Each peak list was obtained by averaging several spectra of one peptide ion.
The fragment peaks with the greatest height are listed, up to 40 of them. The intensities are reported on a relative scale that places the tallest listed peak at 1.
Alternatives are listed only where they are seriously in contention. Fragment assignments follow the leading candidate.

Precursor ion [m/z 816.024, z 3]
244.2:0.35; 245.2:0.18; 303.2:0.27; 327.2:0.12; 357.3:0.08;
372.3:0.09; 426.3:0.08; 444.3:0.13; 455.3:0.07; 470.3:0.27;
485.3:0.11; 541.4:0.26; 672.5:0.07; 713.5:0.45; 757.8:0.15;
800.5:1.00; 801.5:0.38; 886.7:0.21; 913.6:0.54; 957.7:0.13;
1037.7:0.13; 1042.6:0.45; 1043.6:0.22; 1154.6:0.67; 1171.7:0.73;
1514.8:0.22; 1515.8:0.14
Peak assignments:
* 470.3 = y(4)
* 541.4 = y(5)
* 713.5 = y(7)
* 357.3 = y(7)++
* 800.5 = y(8)
* 913.6 = y(9)
* 1042.6 = y(10)
* 1171.7 = y(11)
* 1514.8 = y(14)
* 757.8 = y(14)++
* 886.7 = y(16)++
* 957.7 = y(18)++
* 1037.7 = y(19)++
* 244.2 = b(3)
* 1154.6 = y(11)-NH3
* 801.5 = y(8) isotope
* 1043.6 = y(10) isotope
* 1515.8 = y(14) isotope
Putative peptide: GDAEC[+57.0215]AAAWDEVEELSATASHAR
Est. probability: 99%
Other contenders: none found
Modifications: carbamidomethylation on C5 | Backbone bonds with an ion: 12 of 22 | Order not shown by the fragments: G1-A3, A8-W9, D10-V12, A17-T18, S20-R23

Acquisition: The sample comes from Zea mays. Precursor fragmentation: HCD. Expect fragment mass errors of up to 0.5 m/z.